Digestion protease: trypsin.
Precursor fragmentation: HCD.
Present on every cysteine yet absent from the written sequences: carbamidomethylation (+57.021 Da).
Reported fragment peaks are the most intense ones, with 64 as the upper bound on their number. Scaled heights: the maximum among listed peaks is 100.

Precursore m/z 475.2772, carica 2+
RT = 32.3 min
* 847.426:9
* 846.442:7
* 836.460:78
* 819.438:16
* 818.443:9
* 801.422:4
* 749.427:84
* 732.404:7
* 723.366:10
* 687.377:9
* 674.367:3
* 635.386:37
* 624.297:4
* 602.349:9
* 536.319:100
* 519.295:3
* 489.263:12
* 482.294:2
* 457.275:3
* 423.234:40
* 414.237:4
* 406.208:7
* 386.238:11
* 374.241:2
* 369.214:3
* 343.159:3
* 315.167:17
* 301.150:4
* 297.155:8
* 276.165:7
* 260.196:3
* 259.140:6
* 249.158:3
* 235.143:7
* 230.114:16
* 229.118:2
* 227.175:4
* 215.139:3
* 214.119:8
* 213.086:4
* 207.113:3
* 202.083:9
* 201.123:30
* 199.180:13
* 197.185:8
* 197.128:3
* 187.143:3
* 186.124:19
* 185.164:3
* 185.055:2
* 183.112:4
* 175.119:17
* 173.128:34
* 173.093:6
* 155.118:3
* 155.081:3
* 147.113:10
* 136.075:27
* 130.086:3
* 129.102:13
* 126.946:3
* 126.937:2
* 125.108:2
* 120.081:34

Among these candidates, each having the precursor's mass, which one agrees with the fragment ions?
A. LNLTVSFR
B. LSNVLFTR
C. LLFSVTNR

Answer: B

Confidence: very high, 99%
Fragment ions:
imm(F)	120.08
a2	173.13
y1	175.12
b2-H2O	183.11
NV-CO internal	186.12
b2	201.12
SN internal	202.08
NV internal	214.12
y2-NH3	259.14
y2	276.17
b3-H2O	297.16
SNV internal	301.15
b3	315.17
a4	386.24
y3-NH3	406.21
b4	414.24
y3	423.23
y4-NH3	519.30
y4	536.32
y5	635.39
y6-NH3	732.40
y6	749.43
y7-H2O	818.44
y7-NH3	819.44
y7	836.46